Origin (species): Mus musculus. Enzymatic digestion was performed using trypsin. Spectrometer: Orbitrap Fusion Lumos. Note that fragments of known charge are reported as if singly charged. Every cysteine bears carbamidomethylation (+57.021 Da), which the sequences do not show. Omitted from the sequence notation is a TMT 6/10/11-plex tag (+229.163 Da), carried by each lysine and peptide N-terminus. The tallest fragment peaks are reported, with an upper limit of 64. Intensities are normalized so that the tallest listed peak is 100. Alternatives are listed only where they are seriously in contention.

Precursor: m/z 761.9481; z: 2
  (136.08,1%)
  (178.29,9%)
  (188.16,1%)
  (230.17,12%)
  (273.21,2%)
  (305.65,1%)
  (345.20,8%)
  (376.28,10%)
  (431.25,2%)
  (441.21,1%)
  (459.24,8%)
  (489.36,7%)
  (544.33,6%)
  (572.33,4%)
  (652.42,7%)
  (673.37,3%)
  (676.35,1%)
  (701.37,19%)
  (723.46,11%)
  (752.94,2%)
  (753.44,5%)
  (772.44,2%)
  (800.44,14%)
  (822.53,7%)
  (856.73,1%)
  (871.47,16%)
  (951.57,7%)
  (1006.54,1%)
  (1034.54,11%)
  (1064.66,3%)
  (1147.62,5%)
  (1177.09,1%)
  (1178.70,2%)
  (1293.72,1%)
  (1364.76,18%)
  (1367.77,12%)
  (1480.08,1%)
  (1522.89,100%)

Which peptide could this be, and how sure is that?
DNIEVAYLK
How sure: 0.99

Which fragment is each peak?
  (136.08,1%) imm(Y)
  (178.29,9%) ?
  (188.16,1%) ?
  (230.17,12%) whole tag
  (273.21,2%) ?
  (305.65,1%) ?
  (345.20,8%) b1
  (376.28,10%) y1
  (431.25,2%) a2
  (441.21,1%) ?
  (459.24,8%) b2
  (489.36,7%) y2
  (544.33,6%) a3
  (572.33,4%) b3
  (652.42,7%) y3
  (673.37,3%) a4
  (676.35,1%) ?
  (701.37,19%) b4
  (723.46,11%) y4
  (752.94,2%) parent-H2O++
  (753.44,5%) parent-NH3++
  (772.44,2%) a5
  (800.44,14%) b5
  (822.53,7%) y5
  (856.73,1%) ?
  (871.47,16%) b6
  (951.57,7%) y6
  (1006.54,1%) a7
  (1034.54,11%) b7
  (1064.66,3%) y7
  (1147.62,5%) b8
  (1177.09,1%) ?
  (1178.70,2%) y8
  (1293.72,1%) ?
  (1364.76,18%) ?
  (1367.77,12%) ?
  (1480.08,1%) ?
  (1522.89,100%) parent